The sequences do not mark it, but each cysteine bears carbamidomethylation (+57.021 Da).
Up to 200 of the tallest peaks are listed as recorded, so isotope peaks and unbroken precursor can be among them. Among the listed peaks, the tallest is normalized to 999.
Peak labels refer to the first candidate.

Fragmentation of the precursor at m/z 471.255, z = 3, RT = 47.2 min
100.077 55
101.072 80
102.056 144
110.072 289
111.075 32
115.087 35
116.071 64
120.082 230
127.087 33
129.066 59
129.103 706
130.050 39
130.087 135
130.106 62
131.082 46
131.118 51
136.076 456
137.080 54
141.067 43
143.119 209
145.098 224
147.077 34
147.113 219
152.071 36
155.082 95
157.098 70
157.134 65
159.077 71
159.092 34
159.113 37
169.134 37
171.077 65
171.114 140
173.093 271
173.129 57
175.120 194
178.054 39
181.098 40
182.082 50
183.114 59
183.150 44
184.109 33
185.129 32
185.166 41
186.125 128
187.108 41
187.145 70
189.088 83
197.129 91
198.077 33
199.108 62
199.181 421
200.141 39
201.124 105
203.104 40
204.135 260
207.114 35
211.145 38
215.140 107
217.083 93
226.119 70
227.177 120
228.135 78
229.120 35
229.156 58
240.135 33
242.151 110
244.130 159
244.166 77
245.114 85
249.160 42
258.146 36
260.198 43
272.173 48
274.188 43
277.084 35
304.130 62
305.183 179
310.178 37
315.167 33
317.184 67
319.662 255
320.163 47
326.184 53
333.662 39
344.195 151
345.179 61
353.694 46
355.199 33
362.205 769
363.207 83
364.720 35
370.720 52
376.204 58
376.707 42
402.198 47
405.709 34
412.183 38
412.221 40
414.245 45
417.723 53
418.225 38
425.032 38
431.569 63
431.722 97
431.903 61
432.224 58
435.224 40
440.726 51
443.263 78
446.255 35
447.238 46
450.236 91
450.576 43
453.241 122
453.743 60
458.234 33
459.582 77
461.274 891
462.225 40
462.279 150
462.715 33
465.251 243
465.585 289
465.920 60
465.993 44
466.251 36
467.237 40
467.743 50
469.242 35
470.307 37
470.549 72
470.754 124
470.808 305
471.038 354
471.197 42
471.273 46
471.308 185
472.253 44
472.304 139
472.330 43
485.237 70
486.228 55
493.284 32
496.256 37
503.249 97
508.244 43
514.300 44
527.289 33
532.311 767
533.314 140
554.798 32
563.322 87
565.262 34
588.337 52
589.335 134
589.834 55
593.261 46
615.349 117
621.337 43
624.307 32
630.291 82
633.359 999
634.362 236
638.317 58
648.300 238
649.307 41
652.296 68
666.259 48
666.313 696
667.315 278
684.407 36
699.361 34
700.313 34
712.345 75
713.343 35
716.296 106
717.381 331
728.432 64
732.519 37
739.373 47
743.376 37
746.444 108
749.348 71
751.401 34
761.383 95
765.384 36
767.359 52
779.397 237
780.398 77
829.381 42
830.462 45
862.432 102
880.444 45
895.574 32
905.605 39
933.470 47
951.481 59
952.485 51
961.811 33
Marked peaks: 147.11 = y1 +K, 204.14 = y2 +G, 305.18 = y3 +T, 362.21 = y4 +G, 461.27 = y5 +V, 532.31 = y6 +A, 633.36 = y7 +T, 317.18 = y7²⁺, 746.44 = y8 +L, 217.08 = b2 +TD, 345.18 = b3 +K, 173.09 = b3²⁺, 402.20 = b4 +G, 503.25 = b5 +T, 666.31 = b6 +Y, 333.66 = b6²⁺, 779.40 = b7 +L, 880.44 = b8 +T, 440.73 = b8²⁺, 951.48 = b9 +A, 129.10 = y1-H2O, 130.09 = y1-NH3, 186.13 = y2-H2O, 187.11 = y2-NH3, 344.20 = y4-H2O, 443.26 = y5-H2O, 514.30 = y6-H2O, 258.15 = y6-NH3²⁺, 615.35 = y7-H2O, 728.43 = y8-H2O, 364.72 = y8-H2O²⁺, 446.26 = y9-H2O²⁺, 589.34 = y12-H2O²⁺, 485.24 = b5-H2O, 648.30 = b6-H2O, 761.38 = b7-H2O, 862.43 = b8-H2O, 431.72 = b8-H2O²⁺, 933.47 = b9-H2O, 467.24 = b9-H2O²⁺, 189.09 = a2, 638.32 = a6, 751.40 = a7, 465.25 = prec-H2O³⁺, 131.08 = int GT-CO, 141.07 = int GT-H2O, 143.12 = int AV-CO, 157.10 = int VG, 159.08 = int GT, 171.11 = int AV, 187.15 = int LT-CO, 197.13 = int LT-H2O, 215.14 = int LT, 228.14 = int AVG, 244.13 = int DK, 315.17 = int VGTG, 435.22 = int GTYL, 450.24 = int KGTY, 136.08 = Imm-Y, 130.11 = y1-H2O M+1, 137.08 = Imm-Y M+1, 363.21 = y4 M+1, 432.22 = b8-H2O²⁺ M+1, 462.28 = y5 M+1, 465.59 = prec-H2O³⁺ M+1, 465.92 = prec-H2O³⁺ M+2, 466.25 = prec-H2O³⁺ M+3, 533.31 = y6 M+1, 589.83 = y12-H2O²⁺ M+1, 634.36 = y7 M+1, 649.31 = b6-H2O M+1, 667.32 = b6 M+1, 780.40 = b7 M+1, 952.49 = b9 M+1
Leading candidate: TDKGTYLTAVGTGK
Assignment confidence: high, 99%
Chemical formula: C61H102N16O22 | Calculated mass: 1410.7355 Da | Matched intensity: 58%

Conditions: For digestion, trypsin was used. Run on Q Exactive, fragmented with HCD.